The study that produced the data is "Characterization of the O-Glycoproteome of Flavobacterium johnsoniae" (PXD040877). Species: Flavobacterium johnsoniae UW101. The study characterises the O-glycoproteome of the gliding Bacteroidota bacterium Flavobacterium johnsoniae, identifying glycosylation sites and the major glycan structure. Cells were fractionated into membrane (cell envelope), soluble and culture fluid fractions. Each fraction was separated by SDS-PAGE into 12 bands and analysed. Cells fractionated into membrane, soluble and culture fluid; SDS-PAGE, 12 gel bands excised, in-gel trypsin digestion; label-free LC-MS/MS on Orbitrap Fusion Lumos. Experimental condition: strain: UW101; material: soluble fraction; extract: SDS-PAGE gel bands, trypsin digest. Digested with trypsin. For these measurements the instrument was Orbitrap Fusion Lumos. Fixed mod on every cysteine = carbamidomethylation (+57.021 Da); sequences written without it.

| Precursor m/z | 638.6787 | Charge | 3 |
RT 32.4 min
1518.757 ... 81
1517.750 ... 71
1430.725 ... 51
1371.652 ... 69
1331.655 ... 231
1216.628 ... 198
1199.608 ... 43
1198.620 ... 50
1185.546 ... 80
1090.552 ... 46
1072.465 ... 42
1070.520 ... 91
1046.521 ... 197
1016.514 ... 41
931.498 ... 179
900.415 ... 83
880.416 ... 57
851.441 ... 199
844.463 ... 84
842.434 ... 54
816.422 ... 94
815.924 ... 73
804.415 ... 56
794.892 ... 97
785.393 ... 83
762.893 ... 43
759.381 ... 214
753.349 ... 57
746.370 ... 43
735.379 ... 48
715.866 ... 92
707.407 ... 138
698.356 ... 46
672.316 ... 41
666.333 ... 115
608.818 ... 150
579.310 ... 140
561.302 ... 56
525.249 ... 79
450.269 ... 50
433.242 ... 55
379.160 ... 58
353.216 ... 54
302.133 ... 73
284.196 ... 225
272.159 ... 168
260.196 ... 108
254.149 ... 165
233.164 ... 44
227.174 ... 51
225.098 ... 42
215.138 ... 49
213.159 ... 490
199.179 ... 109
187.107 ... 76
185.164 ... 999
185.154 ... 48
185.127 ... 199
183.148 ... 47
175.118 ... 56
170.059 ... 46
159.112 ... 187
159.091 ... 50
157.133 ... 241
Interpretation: VIALSVDGLDSHKEW(kyn)IK [0.90]
Precursor error: -6.0 ppm
Intensity explained: 77%
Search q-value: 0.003
Taxon: Flavobacterium johnsoniae
Observed mass: 1913.014 Da
Order not shown by the fragments: V1-I2, G8-L9, I16-K17
Peak annotations:
y2	260.196
y3	450.269
y4	579.310
y5	707.407
y6	844.463
y7	931.498
y8	1046.521
y10	1216.628
y10 2+	608.818
y11	1331.655
y11 2+	666.333
y12	1430.725
y12 2+	715.866
y13	1517.750
y13 2+	759.381
y14 2+	815.924
y15 2+	851.441
b2	213.159
b3	284.196
y3-NH3	433.242
y4-H2O	561.302
y10-H2O	1198.620
y10-NH3	1199.608
y15-H2O 2+	842.434
a2	185.164
int. IA-CO	157.133
int. SV-CO	159.112
int. IA	185.127
int. SV	187.107
int. SH	225.098
int. ALS-H2O	254.149
int. ALS	272.159
int. SVD	302.133
imm W	159.091
y14 2+ isotope	816.422
y13 isotope	1518.757